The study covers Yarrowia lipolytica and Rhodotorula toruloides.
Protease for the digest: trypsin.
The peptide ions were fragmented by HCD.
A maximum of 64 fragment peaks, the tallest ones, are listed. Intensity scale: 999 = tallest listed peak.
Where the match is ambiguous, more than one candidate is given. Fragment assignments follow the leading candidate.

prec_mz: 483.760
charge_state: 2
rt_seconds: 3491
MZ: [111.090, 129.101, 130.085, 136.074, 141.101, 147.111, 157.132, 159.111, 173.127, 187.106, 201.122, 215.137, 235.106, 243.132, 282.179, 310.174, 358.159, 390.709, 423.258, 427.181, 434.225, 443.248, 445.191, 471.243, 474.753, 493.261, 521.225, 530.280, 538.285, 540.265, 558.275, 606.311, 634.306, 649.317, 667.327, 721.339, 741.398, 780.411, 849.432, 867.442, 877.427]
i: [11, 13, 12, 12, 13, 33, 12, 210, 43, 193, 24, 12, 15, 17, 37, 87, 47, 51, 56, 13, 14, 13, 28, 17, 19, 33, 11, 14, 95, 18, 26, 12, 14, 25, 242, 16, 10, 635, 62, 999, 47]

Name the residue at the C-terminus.
The residue is lysine (K).

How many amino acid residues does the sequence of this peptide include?
8 residues in total.

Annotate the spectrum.
147.111 (y1), 310.174 (y2), 423.258 (y3), 538.285 (y4), 667.327 (y5), 780.411 (y6), 390.709 (y6++), 867.442 (y7), 434.225 (y7++), 187.106 (b2), 129.101 (y1-H2O), 130.085 (y1-NH3), 649.317 (y5-H2O), 849.432 (y7-H2O), 282.179 (b3-H2O), 159.111 (a2), 474.753 (p-H2O++), 173.127 (int. SL-CO), 201.122 (int. SL), 215.137 (int. LE-CO), 243.132 (int. LE), 358.159 (int. LED), 445.191 (int. SLED), 471.243 (int. LEDL), 521.225 (int. EDLY), 136.074 (immonium Y)

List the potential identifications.
VSLEDLYK (high, 99%)

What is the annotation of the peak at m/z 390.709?
m/z: 390.709 | Ion: y6++ | Description: the last 6 residues (LEDLYK), charge 2+

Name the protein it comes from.
DnaJ family protein (Rt10032_c09g3903, A0A511KJ26, Rhodotorula toruloides), residues 122 to 129 (not unique: other genes encoding it, 5).

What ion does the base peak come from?
For m/z 867.442, the assignment is y7: the last 7 residues (SLEDLYK), charge 1+.